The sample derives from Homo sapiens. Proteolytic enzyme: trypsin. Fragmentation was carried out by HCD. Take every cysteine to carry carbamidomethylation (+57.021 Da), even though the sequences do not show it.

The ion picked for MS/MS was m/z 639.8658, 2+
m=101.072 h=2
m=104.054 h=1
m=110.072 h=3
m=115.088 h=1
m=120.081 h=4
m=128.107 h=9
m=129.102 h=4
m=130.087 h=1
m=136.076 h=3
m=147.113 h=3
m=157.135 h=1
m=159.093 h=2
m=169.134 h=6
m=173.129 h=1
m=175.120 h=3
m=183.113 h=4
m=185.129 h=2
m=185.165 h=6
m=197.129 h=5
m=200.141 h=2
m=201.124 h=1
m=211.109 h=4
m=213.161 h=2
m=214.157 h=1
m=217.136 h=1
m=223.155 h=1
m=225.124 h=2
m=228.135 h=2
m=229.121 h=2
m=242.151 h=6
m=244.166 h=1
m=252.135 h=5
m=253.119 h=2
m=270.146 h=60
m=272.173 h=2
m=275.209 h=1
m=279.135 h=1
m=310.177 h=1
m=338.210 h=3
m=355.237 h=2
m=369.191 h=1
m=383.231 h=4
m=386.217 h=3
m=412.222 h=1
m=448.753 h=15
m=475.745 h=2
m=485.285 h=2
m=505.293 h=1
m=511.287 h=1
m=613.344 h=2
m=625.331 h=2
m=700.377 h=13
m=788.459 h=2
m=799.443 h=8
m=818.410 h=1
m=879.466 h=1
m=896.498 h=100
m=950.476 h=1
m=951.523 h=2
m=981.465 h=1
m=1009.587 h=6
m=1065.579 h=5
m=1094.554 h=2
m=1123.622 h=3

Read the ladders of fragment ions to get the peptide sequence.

The precursor ion (m/z 639.8658, charge 2+) has a neutral mass of 1277.717 Da.

y ladder, starting at 19.018 for water plus a proton, read from the C-terminus:
y1 175.120: +156.102 = R
y2 272.173: +97.053 = P
y3 386.217: +114.044 = N
y4 485.285: +99.068 = V
y5 613.344: +128.059 = Q
y6 700.377: +87.033 = S
y7 799.443: +99.066 = V
y8 896.498: +97.055 = P
y9 1009.587: +113.089 = L/I
y10 1123.622: +114.035 = N
End of the y ladder to MH+: 155.10 = L/I with the terminal +42.01

b fragments, read from the N-terminus, starting with one proton (1.007):
b? 270.146: +269.139 = residues left unassigned
b? 383.231: +113.085 = L/I

So the match is [Acetyl]-LNIPVSQVNPR, and its mass works out to 1277.709 Da. Note that the steps do not separate L from I.

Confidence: secure, 99%
Peak annotations: y(8) (896.50), b(2) (270.15), y(8)(2+) (448.75), y(6) (700.38), a(1) (128.11), y(7) (799.44), int PV-28 (169.13), y(9) (1009.59), a(2) (242.15), int PV (197.13), b(2)-18 (252.14), b(3) (383.23), y(10) (1123.62), y(1) (175.12), y(3) (386.22), int NI-28 (200.14), int NI (228.14), y(4) (485.29), y(2) (272.17), b(2)-17 (253.12), y(5) (613.34), a(3) (355.24), Q immonium (101.07), int PVSQVN (625.33), int PVSQ (412.22), int PVSQV (511.29), y(8)-17 (879.47), y(9)(2+) (505.29), y(3)-17 (369.19)